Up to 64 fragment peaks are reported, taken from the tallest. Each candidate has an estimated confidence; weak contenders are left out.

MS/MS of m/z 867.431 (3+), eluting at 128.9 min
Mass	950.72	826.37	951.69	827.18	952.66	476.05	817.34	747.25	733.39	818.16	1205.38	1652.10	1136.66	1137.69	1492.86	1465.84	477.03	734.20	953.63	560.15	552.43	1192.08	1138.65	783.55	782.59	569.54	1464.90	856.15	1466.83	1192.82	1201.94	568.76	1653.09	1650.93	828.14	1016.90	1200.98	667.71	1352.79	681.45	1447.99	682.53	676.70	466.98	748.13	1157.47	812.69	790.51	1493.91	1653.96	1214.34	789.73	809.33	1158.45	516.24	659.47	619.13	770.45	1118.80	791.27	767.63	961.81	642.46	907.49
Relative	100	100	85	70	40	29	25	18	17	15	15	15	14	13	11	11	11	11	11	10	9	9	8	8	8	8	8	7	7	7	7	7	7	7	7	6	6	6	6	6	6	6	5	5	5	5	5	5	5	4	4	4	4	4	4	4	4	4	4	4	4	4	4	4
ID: TVSGNTVEYALTDLE[+57.0215]PATEYTLR
Confidence: 0.90
Modified residues: carbamidomethylation on E15 | Elemental formula: C113H178N28O42 | Calculated monoisotopic mass: 2599.2653 Da | Intensity explained: 42% | Species: Homo sapiens | Stretches of unproven order: T1-V2, S3-V7, E8-L11, P16-A17, Y20-R23
Assignments:
mz,ion
476.05,y8²⁺
552.43,y4
619.13,b12²⁺
642.46,b7-NH3
659.47,b7
676.70,b13²⁺
681.45,y5
770.45,b8-H2O
782.59,y6
817.34,b15-H2O²⁺ or y14-NH3²⁺
826.37,b15²⁺
950.72,y8
1136.66,y9
1137.69,y9+i
1200.98,y21²⁺
1464.90,b14
1465.84,y12
1466.83,y12+i
1650.93,b15

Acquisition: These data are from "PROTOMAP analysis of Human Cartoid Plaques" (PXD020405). Species: Homo sapiens. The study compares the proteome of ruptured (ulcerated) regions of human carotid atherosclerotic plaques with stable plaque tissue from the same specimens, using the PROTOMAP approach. Sample conditions: material: carotid atherosclerotic plaque tissue; clinical group: carotid atherosclerosis; method: SDS-PAGE in-gel tryptic digest, label-free LC-MS/MS; fraction: gel band 1. The protease used was trypsin. Fragmentation | CID. Fragment m/z values are accurate only to about 0.5.